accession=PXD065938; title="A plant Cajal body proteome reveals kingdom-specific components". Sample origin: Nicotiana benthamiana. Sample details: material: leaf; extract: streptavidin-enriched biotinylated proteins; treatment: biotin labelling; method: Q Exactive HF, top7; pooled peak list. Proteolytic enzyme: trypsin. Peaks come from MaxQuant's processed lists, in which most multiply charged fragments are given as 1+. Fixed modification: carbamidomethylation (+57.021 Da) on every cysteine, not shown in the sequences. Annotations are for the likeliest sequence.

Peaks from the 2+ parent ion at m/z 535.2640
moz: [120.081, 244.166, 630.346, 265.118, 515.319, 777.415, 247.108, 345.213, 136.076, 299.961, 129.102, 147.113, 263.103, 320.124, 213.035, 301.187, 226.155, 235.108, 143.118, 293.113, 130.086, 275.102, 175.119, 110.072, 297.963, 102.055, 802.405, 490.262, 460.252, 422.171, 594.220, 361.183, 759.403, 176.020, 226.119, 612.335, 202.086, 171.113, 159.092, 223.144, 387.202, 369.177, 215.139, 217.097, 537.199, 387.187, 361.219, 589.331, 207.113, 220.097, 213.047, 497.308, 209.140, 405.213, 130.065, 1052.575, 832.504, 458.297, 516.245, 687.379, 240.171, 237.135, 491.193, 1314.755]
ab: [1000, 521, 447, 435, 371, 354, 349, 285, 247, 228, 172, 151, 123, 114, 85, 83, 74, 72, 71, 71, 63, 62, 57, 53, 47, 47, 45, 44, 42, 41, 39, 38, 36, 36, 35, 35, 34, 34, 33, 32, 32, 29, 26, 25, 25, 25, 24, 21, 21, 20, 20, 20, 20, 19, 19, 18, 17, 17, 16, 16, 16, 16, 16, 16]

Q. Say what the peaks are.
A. 102.055 -> a1, 120.081 -> immonium F, 129.102 -> y1-18, 130.086 -> y1-17, 136.076 -> immonium Y, 143.118 -> internal-GI-28, 147.113 -> y1, 171.113 -> internal-GI, 215.139 -> internal-IT, 226.155 -> y2-18, 235.108 -> internal-FD-28, 244.166 -> y2, 263.103 -> internal-FD, 265.118 -> a2, 275.102 -> b2-18, 293.113 -> b2, 320.124 -> internal-FDG, 345.213 -> y3, 387.187 -> internal-DGIT, 422.171 -> b3-18, 458.297 -> y4, 497.308 -> y5-18, 515.319 -> y5, 537.199 -> b4-18, 594.220 -> b5-18, 612.335 -> y6-18, 630.346 -> y6, 759.403 -> y7-18, 777.415 -> y7

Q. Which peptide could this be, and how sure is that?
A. EYFDGITPK
Match probability: 99%

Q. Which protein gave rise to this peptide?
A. Uncharacterized protein LOC104213946 (LOC104213946, A0A1U7V0N4, Nicotiana sylvestris), residues 30 to 38 (other genes whose proteins hold it: 1).

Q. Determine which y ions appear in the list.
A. y1, y2, y3, y4, y5, y6 and y7.

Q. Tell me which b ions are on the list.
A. b2.

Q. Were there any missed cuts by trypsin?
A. Missed sites: 0.